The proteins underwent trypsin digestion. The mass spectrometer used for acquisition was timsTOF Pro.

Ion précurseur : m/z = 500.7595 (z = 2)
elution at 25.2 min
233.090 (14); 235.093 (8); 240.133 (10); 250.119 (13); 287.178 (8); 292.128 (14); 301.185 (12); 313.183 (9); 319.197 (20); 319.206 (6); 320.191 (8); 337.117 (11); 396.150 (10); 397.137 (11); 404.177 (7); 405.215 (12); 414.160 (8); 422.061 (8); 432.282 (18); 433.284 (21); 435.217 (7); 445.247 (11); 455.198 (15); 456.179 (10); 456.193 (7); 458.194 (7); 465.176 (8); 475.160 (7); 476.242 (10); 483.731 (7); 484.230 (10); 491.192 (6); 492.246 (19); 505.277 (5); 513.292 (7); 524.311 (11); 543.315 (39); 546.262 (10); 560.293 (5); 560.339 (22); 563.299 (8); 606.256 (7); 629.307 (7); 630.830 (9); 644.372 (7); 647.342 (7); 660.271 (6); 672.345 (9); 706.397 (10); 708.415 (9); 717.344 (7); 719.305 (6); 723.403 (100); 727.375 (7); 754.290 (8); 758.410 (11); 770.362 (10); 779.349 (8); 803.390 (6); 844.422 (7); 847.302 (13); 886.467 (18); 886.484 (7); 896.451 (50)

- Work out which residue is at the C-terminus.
  Lysine, symbol K.

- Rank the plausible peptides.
  NYYQIATK, very high

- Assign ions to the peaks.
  [(319.197, "y3"), (432.282, "y4"), (560.339, "y5"), (723.403, "y6"), (886.467, "y7"), (301.185, "y3-18"), (543.315, "y5-17"), (250.119, "a2"), (492.246, "precursor-17^2"), (405.215, "YQI internal")]

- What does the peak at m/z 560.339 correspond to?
  m/z 560.339 is assigned as y5, that is, the last 5 residues (QIATK), charge 1+.

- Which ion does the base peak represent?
  That peak, m/z 723.403, is y6: the last 6 residues (YQIATK), charge 1+.

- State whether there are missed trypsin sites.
  No missed cleavages.

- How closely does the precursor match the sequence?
  Calc. m/z 500.7585, error +1.9 ppm.